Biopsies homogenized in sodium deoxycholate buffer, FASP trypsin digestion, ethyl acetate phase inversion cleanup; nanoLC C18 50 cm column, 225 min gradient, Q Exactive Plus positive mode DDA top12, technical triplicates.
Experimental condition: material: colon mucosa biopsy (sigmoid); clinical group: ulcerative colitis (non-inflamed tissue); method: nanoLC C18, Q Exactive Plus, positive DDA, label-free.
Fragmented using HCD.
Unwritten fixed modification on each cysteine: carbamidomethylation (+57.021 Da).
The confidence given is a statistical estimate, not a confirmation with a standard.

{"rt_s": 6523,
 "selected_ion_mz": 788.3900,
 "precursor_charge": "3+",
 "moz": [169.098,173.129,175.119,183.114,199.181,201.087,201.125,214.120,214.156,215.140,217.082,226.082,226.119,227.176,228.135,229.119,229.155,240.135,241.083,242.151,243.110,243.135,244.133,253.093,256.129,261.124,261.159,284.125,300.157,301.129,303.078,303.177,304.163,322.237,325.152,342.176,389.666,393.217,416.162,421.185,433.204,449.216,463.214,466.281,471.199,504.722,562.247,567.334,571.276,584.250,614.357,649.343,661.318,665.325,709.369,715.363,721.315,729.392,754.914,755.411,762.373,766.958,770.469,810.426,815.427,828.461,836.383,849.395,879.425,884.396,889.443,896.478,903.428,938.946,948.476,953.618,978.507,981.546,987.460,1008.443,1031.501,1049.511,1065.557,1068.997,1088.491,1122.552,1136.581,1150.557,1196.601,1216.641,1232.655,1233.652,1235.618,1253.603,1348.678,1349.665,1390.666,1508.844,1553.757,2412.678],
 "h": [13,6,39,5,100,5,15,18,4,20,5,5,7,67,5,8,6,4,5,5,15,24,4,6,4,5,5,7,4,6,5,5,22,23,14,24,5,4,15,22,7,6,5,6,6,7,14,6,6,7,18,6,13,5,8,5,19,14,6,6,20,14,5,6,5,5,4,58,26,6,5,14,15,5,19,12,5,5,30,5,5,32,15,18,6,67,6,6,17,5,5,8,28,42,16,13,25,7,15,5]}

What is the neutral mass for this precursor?
The neutral mass is 2362.148 Da, from (m/z − 1.00728) × 3.

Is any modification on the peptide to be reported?
No modifications to list.

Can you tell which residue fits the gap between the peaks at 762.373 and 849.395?
The match is serine (S): gap 87.022, residue mass 87.032.

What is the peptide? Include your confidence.
LIYPAHDYHGFTVSTVEEER (fairly high, 90%)

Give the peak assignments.
175.119 y1; 199.181 a2; 227.176 b2; 304.163 y2; 421.185 internal PAHD; 433.204 y3; 562.247 y4; 584.250 internal PAHDY; 661.318 y5; 762.373 y6; 810.426 b7; 849.395 y7; 948.476 y8; 987.460 y17 2+; 1031.501 y9-H2O; 1049.511 y9; 1068.997 y18 2+; 1196.601 y10; 1253.603 y11; 1390.666 y12

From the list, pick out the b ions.
b2 and b7.

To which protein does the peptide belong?
Persulfide dioxygenase ETHE1, mitochondrial (ETHE1, O95571), residues 190 to 209.

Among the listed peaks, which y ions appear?
y1, y2, y3, y4, y5, y6, y7, y8, y9, y10, y11, y12, y17 and y18.